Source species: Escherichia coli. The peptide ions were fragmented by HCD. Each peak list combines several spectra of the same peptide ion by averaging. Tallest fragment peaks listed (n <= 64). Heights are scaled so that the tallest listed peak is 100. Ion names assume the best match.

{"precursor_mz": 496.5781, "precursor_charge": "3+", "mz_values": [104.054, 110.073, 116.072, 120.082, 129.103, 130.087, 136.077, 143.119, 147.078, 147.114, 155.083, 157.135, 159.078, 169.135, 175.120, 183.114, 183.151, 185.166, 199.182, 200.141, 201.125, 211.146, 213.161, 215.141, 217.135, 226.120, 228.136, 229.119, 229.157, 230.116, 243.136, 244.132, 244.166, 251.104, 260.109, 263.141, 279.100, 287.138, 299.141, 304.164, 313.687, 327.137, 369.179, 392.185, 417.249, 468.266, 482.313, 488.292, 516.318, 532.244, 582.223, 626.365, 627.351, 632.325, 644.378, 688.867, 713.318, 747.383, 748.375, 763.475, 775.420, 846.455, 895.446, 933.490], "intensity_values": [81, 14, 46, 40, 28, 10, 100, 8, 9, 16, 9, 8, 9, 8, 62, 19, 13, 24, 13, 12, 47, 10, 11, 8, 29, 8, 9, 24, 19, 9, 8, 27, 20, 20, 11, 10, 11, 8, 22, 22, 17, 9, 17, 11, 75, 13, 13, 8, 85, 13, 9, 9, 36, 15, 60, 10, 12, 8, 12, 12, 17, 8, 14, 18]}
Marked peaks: 175.120: y1 | 304.164: y2 | 417.249: y3 | 516.318: y4 | 644.378: y5 | 775.420: y6 | 846.455: y7 | 933.490: y8 | 229.119: b2 | 392.185: b3 | 713.318: b6 | 287.138: y2-NH3 | 626.365: y5-H2O | 627.351: y5-NH3 | 313.687: y5-H2O++ | 201.125: a2 | 159.078: internal SA | 185.166: internal VL-CO | 200.141: internal QV-CO | 213.161: internal VL | 215.141: internal LE-CO | 228.136: internal QV | 243.136: internal LE | 251.104: internal YS | 260.109: internal MQ | 279.100: internal DY | 299.141: internal YY-CO | 327.137: internal YY | 104.054: immonium M | 136.077: immonium Y
Leading candidate: LDYYSAMQVLER - 99%
Molecular formula: C66H102N16O21S; Calculated monoisotopic mass: 1486.7126 Da; Share of listed intensity explained: 62%; Residues whose order the peaks leave open: L1-D2